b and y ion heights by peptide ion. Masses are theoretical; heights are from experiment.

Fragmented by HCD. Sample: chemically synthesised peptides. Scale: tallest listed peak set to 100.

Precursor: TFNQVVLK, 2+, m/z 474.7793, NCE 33
147.113 / 51 <y1+>
249.123 / 27 <b2+>
260.197 / 31 <y2+>
359.265 / 26 <y3+>
363.166 / 3 <b3+>
424.255 / 5 <y7++>
458.334 / 14 <y4+>
491.225 / 4 <b4+>
586.392 / 13 <y5+>
590.293 / 4 <b5+>
689.362 / 2 <b6+>
700.435 / 100 <y6+>
847.504 / 15 <y7+>

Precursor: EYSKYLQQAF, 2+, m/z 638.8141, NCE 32
166.086 / 100 <y1+>
237.123 / 38 <y2+>
293.113 / 10 <b2+>
365.182 / 7 <y3+>
380.145 / 5 <b3+>
456.727 / 3 <b7++>
508.240 / 7 <b4+>
520.756 / 4 <b8++>
671.304 / 13 <b5+>
784.388 / 12 <b6+>
912.446 / 21 <b7+>
984.515 / 14 <y8+>
1040.505 / 4 <b8+>

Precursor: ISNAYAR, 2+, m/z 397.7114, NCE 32
175.119 / 27 <y1+>
201.123 / 13 <b2+>
246.156 / 10 <y2+>
409.219 / 16 <y3+>
480.257 / 20 <y4+>
594.299 / 53 <y5+>
681.331 / 100 <y6+>

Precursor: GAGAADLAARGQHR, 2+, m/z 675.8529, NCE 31
175.119 / 48 <y1+>
186.087 / 5 <b3+>
257.124 / 5 <b4+>
312.178 / 3 <y2+>
328.162 / 2 <b5+>
398.220 / 2 <y7++>
443.188 / 3 <b6+>
454.762 / 100 <y8++>
497.258 / 10 <y4+>
512.276 / 6 <y9++>
556.273 / 4 <b7+>
588.797 / 4 <b13++>
611.824 / 6 <y12++>
854.448 / 7 <b10+>
1039.528 / 5 <b12+>
1176.587 / 34 <b13+>

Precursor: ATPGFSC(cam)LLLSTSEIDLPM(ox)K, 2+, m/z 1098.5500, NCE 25
391.201 / 37 <y3+>
474.235 / 3 <b5+>
504.285 / 10 <y4+>
561.267 / 1 <b6+>
619.312 / 7 <y5+>
721.297 / 2 <b7+>
732.396 / 3 <y6+>
834.381 / 3 <b8+>
861.439 / 2 <y7+>
947.466 / 8 <b9+>
948.471 / 7 <y8+>
1012.508 / 100 <y18++>
1049.518 / 8 <y9+>
1060.550 / 8 <b10+>
1136.550 / 23 <y10+>
1147.582 / 2 <b11+>
1249.634 / 17 <y11+>
1362.719 / 9 <y12+>
1475.803 / 3 <y13+>
1635.833 / 3 <y14+>
1692.815 / 2 <b16+>
1722.865 / 6 <y15+>
1805.899 / 2 <b17+>

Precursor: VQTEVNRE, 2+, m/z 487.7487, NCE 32
228.134 / 17 <b2+>
418.204 / 11 <y3+>
517.273 / 8 <y4+>
646.315 / 16 <y5+>
747.363 / 100 <y6+>
875.422 / 7 <y7+>

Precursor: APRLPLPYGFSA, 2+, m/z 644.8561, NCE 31
169.097 / 1 <b2+>
177.087 / 41 <y2+>
324.155 / 5 <y3+>
324.713 / 1 <b6++>
325.198 / 7 <b3+>
373.240 / 17 <b7++>
381.177 / 2 <y4+>
438.282 / 8 <b4+>
454.771 / 5 <b8++>
483.282 / 27 <b9++>
535.335 / 3 <b5+>
544.240 / 2 <y5+>
556.816 / 13 <b10++>
600.332 / 4 <b11++>
641.293 / 25 <y6+>
648.419 / 100 <b6+>
745.472 / 2 <b7+>
851.430 / 2 <y8+>
908.535 / 34 <b8+>
965.557 / 75 <b9+>
1112.625 / 22 <b10+>
1120.615 / 2 <y10+>

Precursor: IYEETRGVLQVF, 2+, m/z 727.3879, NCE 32
166.086 / 58 <y1+>
265.155 / 46 <y2+>
277.155 / 54 <b2+>
393.213 / 4 <y3+>
406.197 / 11 <b3+>
425.209 / 4 <b7++>
474.743 / 17 <b8++>
531.285 / 10 <b9++>
535.240 / 3 <b4+>
595.314 / 9 <b10++>
644.848 / 4 <b11++>
792.389 / 13 <b6+>
849.410 / 15 <b7+>
919.536 / 20 <y8+>
948.479 / 82 <b8+>
1048.579 / 24 <y9+>
1061.563 / 94 <b9+>
1177.621 / 53 <y10+>
1189.621 / 100 <b10+>
1288.690 / 6 <b11+>
1340.684 / 14 <y11+>

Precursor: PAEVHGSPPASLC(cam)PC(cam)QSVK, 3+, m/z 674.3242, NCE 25
147.113 / 3 <y1+>
298.140 / 3 <b3+>
333.213 / 3 <y3+>
339.664 / 2 <b7++>
359.681 / 19 <y6++>
388.190 / 9 <b8++>
436.717 / 6 <b9++>
439.697 / 19 <y7++>
461.272 / 1 <y4+>
472.235 / 13 <b10++>
496.239 / 5 <y8++>
515.751 / 28 <b11++>
534.267 / 3 <b5+>
539.755 / 3 <y9++>
572.293 / 11 <b12++>
621.302 / 4 <y5+>
623.800 / 1 <y11++>
652.309 / 19 <b13++>
672.326 / 28 <y12++>
678.321 / 22 <b7+>
718.355 / 100 <y6+>
812.882 / 1 <y15++>
878.386 / 46 <y7+>
943.463 / 10 <b10+>
991.470 / 9 <y8+>
1030.495 / 17 <b11+>
1078.502 / 8 <y9+>
1143.579 / 19 <b12+>
1149.539 / 5 <y10+>
1246.592 / 3 <y11+>
1303.610 / 5 <b13+>

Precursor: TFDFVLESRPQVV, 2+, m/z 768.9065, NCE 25
118.086 / 1 <y1+>
217.155 / 5 <y2+>
249.123 / 20 <b2+>
364.150 / 47 <b3+>
442.266 / 33 <y4+>
511.219 / 24 <b4+>
598.367 / 16 <y5+>
610.287 / 24 <b5+>
660.833 / 5 <b11++>
685.399 / 39 <y6+>
710.367 / 12 <b12++>
723.371 / 8 <b6+>
814.442 / 55 <y7+>
852.414 / 4 <b7+>
927.526 / 100 <y8+>
939.446 / 3 <b8+>
1026.594 / 36 <y9+>
1095.547 / 36 <b9+>
1173.663 / 12 <y10+>
1288.690 / 23 <y11+>
1320.658 / 5 <b11+>

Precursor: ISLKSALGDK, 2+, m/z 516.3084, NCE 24
147.113 / 16 <y1+>
201.123 / 21 <b2+>
262.140 / 4 <y2+>
314.207 / 1 <b3+>
319.161 / 9 <y3+>
359.708 / 4 <y7++>
416.250 / 43 <y8++>
432.245 / 4 <y4+>
442.302 / 5 <b4+>
443.256 / 1 <b9++>
459.766 / 100 <y9++>
503.282 / 5 <y5+>
529.334 / 3 <b5+>
590.314 / 39 <y6+>
600.372 / 3 <b6+>
713.456 / 5 <b7+>
718.409 / 25 <y7+>
831.493 / 21 <y8+>
885.504 / 11 <b9+>
918.525 / 15 <y9+>